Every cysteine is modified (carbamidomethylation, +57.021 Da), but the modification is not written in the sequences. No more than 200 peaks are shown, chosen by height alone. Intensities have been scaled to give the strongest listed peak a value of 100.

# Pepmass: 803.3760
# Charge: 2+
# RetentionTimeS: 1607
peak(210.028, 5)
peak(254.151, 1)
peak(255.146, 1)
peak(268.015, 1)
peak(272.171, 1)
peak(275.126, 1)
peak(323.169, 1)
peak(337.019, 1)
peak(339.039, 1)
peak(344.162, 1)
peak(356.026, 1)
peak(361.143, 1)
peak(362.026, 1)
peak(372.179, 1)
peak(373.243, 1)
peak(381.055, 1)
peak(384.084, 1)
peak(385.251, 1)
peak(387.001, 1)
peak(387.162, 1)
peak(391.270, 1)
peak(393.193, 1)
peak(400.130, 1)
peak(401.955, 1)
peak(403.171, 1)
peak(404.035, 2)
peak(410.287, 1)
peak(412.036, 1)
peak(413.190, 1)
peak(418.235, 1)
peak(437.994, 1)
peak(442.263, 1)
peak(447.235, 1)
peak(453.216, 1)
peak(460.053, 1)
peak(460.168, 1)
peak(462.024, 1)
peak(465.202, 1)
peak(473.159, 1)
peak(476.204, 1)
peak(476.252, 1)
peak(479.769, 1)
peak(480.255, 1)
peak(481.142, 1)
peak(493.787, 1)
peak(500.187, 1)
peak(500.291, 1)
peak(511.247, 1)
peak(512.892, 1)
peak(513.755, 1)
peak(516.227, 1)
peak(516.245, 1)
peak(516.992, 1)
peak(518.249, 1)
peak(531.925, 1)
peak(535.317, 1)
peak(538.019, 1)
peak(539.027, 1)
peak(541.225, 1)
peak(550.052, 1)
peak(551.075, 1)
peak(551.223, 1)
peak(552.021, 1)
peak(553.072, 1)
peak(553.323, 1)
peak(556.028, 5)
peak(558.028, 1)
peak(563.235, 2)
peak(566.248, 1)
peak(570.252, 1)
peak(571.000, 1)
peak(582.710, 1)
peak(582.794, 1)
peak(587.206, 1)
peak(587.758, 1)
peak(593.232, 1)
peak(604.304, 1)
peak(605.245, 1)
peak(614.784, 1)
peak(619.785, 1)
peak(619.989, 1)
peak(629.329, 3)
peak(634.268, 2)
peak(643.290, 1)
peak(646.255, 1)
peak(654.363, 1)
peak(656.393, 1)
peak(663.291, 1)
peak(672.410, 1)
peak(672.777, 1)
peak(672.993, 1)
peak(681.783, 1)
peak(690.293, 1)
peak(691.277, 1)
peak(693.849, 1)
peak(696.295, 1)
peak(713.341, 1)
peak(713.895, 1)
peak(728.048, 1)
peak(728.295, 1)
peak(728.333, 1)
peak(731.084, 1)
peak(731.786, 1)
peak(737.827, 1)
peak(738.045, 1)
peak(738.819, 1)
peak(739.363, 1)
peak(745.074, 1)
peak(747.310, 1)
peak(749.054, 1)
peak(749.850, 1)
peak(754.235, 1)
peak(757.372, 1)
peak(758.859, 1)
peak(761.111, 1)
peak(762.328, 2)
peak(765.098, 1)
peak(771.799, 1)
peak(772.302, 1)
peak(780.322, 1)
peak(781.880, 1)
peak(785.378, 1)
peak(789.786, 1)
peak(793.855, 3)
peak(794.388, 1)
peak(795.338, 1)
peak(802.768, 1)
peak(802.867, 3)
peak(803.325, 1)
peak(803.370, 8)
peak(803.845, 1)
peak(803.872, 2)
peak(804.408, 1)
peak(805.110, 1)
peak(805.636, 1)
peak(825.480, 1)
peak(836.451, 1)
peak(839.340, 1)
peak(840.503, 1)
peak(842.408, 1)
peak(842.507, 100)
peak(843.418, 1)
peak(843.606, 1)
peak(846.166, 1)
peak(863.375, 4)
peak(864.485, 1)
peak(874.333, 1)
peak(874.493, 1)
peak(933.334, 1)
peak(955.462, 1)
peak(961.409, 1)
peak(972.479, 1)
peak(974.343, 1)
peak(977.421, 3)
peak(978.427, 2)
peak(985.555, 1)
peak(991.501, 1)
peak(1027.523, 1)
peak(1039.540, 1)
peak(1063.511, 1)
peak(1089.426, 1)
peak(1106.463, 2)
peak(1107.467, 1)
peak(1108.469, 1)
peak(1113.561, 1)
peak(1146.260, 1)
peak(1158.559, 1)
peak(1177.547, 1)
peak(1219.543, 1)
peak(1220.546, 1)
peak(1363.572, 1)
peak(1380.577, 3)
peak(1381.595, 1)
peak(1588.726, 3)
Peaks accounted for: y5 = 563.235; y6 = 634.268; y7 = 762.328; y8 = 863.375; y9 = 977.421; y10 = 1106.463; y11 = 1219.543; y12++ = 690.293; b4 = 500.291; b5 = 629.329; b8 = 972.479; y10-NH3 = 1089.426; y12-NH3++ = 681.783; y13-H2O++ = 737.827; b8-NH3 = 955.462; precursor++ = 803.370; precursor++ 13C = 803.872; y9 13C = 978.427; y10 13C = 1107.467; y10 13C2 = 1108.469; y11 13C = 1220.546
Possible identities: {"LICLENTQANCGGR": "secure, 99%"}
Formula: C63H108N22O23S2
Calculated monoisotopic mass: 1604.7399 Da
Observed mass: 1604.737 Da

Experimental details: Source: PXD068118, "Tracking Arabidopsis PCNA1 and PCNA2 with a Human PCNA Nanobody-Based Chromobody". The sample analysed here came from Arabidopsis thaliana. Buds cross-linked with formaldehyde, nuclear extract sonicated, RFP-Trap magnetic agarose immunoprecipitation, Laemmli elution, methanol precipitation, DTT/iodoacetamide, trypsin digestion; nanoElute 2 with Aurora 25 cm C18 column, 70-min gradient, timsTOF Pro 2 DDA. Sample conditions: material: flower buds; treatment: pull-down with RFP-Trap; extract: formaldehyde cross-linked RFP-Trap immunoprecipitate. The peptides result from digestion with trypsin. MS instrument: timsTOF Pro 2.